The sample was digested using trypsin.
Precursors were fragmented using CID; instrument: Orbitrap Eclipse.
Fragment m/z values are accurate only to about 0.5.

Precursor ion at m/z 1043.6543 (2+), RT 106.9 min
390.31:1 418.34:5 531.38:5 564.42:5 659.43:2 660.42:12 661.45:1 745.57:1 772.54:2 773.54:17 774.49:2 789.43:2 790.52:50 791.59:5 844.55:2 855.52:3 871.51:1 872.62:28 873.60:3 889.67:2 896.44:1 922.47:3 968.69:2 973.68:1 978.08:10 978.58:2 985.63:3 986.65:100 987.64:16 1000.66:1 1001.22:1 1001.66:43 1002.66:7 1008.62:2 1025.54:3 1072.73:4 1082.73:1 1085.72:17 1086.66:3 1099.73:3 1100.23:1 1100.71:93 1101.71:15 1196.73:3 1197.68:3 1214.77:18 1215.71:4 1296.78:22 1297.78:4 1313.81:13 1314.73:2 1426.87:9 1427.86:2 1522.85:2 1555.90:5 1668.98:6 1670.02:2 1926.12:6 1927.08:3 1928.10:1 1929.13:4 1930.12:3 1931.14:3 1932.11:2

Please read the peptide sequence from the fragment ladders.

With a charge of 2+, the precursor at m/z 1043.6543 amounts to 2085.294 Da as a neutral molecule.

y ladder (C-terminus first), start = water + proton (19.018):
y2 564.42: +545.40 = a mass that would fit K(+304.21) + L/I
y4 790.52: +226.10 = a mass that would fit E + P, or L/I + L/I
y5 889.67: +99.15 = V
y6 986.65: +96.98 = P
y7 1085.72: +99.07 = V
y8 1214.77: +129.05 = E
y9 1313.81: +99.04 = V
y10 1426.87: +113.06 = L/I
y11 1555.90: +129.03 = E
y12 1668.98: +113.08 = L/I
From the final y ion to the whole peptide (MH+): 417.32 = L/I with the terminal +304.21

b series, N-terminal residue first, counted from a proton (1.007):
b1 418.34: +417.33 = L/I with the terminal +304.21
b2 531.38: +113.04 = L/I
b3 660.42: +129.04 = E
b4 773.54: +113.12 = L/I
b5 872.62: +99.08 = V
b6 1001.66: +129.04 = E
b7 1100.71: +99.05 = V
b9 1296.78: +196.07 = a mass that would fit P + V
b11 1522.85: +226.07 = a mass that would fit E + P, or L/I + L/I
From the last b ion to the whole peptide (MH+, less water): 545.44 = a mass that would fit K(+304.21) + L/I

Sequence with mass gaps: [+304.2071]-LLELVEVPV(226.07 Da)(545.40 Da). L = Leu or Ile.

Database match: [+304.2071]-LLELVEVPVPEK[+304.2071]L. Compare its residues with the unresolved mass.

The gap of 226.07 is PE, calculated 226.095.
The gap of 545.40 is K[+304.2071]L, calculated 545.386.
Total: 2085.295 Da calculated, 2085.294 Da from the precursor.

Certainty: confident
Fragment matches:
- y2, 564.42
- y4, 790.52
- y5, 889.67
- y6, 986.65
- y7, 1085.72
- y8, 1214.77
- y9, 1313.81
- y10, 1426.87
- y11, 1555.90
- y12, 1668.98
- b1, 418.34
- b2, 531.38
- b3, 660.42
- b4, 773.54
- b5, 872.62
- b6, 1001.66
- b7, 1100.71
- b9, 1296.78
- b11, 1522.85
- b12^2+, 978.08
- y4-18, 772.54
- y6-18, 968.69
- y8-18, 1196.73
- b7-18, 1082.73
- a1, 390.31
- a7, 1072.73
- b3 isotope, 661.45
- b4 isotope, 774.49
- y4 isotope, 791.59
- b5 isotope, 873.60
- y6 isotope, 987.64
- b6 isotope, 1002.66
- y7 isotope, 1086.66
- b7 isotope, 1101.71
- y8 isotope, 1215.71
- b9 isotope, 1297.78
- y9 isotope, 1314.73
- y10 isotope, 1427.86
- y12 isotope, 1670.02